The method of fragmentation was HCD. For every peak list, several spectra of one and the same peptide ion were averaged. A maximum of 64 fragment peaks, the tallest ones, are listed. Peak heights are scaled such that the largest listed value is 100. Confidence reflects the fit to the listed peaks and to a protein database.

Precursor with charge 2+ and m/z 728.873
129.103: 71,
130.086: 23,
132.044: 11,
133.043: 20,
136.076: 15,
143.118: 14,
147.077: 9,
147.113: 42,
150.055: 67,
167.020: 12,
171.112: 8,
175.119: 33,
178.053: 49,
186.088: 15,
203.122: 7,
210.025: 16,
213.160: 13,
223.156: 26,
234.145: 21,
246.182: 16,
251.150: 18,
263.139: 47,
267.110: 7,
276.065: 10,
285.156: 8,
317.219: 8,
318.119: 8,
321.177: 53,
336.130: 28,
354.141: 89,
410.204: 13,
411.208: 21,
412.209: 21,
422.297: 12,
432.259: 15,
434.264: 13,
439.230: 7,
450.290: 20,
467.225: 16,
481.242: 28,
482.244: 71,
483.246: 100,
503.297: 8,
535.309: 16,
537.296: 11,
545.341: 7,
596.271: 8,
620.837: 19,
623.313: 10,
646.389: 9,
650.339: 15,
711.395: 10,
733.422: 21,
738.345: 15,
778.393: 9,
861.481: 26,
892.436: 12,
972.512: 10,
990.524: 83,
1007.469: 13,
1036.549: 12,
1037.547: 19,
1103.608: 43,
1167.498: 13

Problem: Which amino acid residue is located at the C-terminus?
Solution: Arginine, written R.

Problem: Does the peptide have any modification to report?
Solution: No, none.

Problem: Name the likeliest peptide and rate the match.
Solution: SEHIEQSTISVAR, probability 99%

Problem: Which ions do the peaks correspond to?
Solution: {"y_1": 175.119, "y_4": 432.259, "y_5": 545.341, "y_6": 646.389, "y_7": 733.422, "y_8": 861.481, "y_9": 990.524, "y_10": 1103.608, "y_11^2+": 620.837, "b_3": 354.141, "b_4": 467.225, "b_5": 596.271, "y_9-H2O": 972.512, "b_3-H2O": 336.130, "a_4": 439.230}